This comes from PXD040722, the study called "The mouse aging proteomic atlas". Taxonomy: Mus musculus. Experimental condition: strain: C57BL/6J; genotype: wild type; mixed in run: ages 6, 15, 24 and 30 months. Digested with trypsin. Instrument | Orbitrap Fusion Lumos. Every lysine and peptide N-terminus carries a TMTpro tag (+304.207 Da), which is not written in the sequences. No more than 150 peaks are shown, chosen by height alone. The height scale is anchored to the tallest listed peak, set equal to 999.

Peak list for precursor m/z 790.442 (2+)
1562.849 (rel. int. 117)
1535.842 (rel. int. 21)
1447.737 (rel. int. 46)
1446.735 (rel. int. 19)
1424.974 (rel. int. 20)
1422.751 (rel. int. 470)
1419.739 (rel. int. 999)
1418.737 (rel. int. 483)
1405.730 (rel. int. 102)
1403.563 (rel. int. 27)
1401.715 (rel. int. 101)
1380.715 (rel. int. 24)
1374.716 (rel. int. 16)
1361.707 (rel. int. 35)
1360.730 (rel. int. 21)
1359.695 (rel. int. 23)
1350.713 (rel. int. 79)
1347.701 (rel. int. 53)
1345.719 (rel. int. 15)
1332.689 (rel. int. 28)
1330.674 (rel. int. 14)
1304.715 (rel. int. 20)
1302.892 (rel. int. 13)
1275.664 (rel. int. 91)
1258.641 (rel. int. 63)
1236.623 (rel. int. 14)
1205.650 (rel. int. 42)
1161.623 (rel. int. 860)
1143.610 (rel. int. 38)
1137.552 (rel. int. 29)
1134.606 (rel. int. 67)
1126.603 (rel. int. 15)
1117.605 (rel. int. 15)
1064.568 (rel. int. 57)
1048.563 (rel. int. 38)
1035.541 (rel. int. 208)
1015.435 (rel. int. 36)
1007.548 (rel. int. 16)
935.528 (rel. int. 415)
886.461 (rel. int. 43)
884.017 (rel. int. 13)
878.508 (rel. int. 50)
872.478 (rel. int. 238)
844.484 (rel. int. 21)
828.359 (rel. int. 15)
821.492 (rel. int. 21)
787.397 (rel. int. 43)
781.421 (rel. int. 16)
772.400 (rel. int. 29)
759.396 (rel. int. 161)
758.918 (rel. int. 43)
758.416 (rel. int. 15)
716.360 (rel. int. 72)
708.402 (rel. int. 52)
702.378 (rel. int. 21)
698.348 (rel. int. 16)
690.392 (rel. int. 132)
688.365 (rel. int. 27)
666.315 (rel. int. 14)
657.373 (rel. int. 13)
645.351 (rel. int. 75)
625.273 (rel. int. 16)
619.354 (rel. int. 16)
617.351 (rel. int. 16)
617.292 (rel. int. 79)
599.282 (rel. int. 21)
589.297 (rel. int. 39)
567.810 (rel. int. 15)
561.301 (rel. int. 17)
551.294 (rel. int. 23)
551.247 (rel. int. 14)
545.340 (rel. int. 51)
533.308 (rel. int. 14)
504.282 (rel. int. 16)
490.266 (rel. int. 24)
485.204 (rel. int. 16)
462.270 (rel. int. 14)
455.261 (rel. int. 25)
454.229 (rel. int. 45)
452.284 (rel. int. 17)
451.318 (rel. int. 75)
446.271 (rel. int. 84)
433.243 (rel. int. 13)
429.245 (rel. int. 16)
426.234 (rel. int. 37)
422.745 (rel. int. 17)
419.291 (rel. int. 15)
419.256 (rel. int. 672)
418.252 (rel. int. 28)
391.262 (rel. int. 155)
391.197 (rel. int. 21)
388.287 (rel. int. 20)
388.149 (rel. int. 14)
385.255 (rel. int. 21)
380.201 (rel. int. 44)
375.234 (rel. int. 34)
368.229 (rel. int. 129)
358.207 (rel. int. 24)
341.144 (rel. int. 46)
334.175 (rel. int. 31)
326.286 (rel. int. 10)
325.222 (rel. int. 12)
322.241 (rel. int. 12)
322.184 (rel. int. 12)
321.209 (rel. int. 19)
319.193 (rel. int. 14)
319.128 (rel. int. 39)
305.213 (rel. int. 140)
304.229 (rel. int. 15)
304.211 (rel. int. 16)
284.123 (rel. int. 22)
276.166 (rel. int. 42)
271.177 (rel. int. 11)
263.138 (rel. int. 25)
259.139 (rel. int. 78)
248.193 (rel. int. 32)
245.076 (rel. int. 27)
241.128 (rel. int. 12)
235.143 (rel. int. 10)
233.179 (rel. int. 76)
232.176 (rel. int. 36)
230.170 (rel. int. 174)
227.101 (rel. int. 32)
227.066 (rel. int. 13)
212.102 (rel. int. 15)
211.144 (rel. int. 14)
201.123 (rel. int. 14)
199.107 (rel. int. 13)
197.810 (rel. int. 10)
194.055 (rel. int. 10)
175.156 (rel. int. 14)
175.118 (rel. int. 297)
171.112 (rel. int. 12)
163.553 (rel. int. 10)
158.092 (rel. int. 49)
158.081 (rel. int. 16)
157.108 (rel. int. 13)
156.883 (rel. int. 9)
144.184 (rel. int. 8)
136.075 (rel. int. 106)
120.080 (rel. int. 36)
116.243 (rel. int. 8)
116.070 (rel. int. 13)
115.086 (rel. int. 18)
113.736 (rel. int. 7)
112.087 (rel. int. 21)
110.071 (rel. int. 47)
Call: NPEGGLYVAVTR
Conf.: 99%
Modified residues: only the fixed ones; Formula: C64[13C]7H115N17[15N]2O21; Calculated mass: 1578.8690 Da; Explained intensity: 49%; Bond coverage: 11 of 11; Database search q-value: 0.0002; From protein: NADPH oxidase 2 (Cybb, Q61093); Protein positions: 162-173; Organism: Mus musculus; Measured neutral mass: 1578.869 Da; Order taken from the database: none
Annotated peaks: y1+ = 175.118; y2+ = 276.166; y3+ = 375.234; y4+ = 446.271; y5+ = 545.340; y6+ = 708.402; y7+ = 821.492; y8+ = 878.508; y9+ = 935.528; y10+ = 1064.568; y11+ = 1161.623; b1+ = 419.256; b3+ = 645.351; b4+ = 702.378; b5+ = 759.396; b6+ = 872.478; b7+ = 1035.541; b8+ = 1134.606; b9+ = 1205.650; b10+ = 1304.715; y1-H2O+ = 157.108; y1-NH3+ = 158.092; y2-NH3+ = 259.139; y3-NH3+ = 358.207; y4-NH3+ = 429.245; y6-H2O+ = 690.392; y11-H2O+ = 1143.610; a1+ = 391.262; a3+ = 617.351; a6+ = 844.484; a7+ = 1007.548; GL internal = 171.112; PE-CO internal = 199.107; VT internal = 201.123; PE internal = 227.101; YV-CO internal = 235.143; YV internal = 263.138; PEG internal = 284.123; GLY internal = 334.175; PEGG internal = 341.144; GGLY internal = 391.197; GLYV internal = 433.243; PEGGL internal = 454.229; PEGGLY internal = 617.292; immonium R-NH3 = 112.087; immonium Y = 136.075; cleaved tag = 305.213